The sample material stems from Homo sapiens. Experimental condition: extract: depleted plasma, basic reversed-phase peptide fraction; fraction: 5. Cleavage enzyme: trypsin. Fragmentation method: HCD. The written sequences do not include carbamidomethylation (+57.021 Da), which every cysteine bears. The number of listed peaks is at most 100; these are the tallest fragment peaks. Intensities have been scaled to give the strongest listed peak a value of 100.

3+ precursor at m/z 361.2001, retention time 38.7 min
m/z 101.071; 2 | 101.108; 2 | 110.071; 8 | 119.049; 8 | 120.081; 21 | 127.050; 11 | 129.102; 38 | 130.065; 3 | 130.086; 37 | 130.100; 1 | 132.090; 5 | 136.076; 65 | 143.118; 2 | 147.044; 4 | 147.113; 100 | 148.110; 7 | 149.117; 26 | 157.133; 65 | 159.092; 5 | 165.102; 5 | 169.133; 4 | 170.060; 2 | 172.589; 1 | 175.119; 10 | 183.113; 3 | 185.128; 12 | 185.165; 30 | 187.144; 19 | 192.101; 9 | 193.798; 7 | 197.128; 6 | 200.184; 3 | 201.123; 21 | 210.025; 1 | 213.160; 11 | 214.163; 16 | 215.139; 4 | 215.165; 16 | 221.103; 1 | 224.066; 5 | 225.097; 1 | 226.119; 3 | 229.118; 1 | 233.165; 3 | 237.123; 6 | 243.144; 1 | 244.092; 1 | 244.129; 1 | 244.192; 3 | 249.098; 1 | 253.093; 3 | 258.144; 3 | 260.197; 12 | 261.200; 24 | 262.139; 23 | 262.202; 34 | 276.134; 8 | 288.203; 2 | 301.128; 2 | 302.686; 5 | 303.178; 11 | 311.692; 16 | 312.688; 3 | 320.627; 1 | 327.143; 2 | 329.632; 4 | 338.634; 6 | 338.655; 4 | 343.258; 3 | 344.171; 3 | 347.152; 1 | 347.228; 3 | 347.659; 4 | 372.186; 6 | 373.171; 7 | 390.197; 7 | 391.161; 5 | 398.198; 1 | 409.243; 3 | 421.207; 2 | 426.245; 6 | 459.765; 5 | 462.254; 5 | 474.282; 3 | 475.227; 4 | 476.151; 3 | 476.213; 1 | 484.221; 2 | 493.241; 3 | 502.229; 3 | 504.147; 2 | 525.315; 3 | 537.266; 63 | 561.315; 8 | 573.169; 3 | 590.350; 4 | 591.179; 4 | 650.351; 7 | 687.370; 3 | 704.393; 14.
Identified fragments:
y1 +K: 147.113
y2 +L: 260.197
y3 +S: 347.228
y4 +N(deam): 462.254
y5 +K: 590.350
y6 +N: 704.393
y7 2+ +L: 409.243
y8 2+ +T: 459.765
y1-H2O: 129.102
y1-NH3: 130.086
y6-NH3: 687.370
a2: 237.123
imm K: 101.108
imm Y: 136.076
ID: YTLNKN(deam)SLK (prob. 0.99)
Modified residues: deamidation on N6; Monoisotopic mass: 1080.5815 Da; Precursor error: -2.8 ppm; Explained intensity: 31%; Bond coverage: 8 of 8; Protein: Apolipoprotein B-100 (APOB, P04114); Residues: 1287-1295; Taxon: Homo sapiens; Neutral mass: 1080.578 Da; Stretches of unproven order: none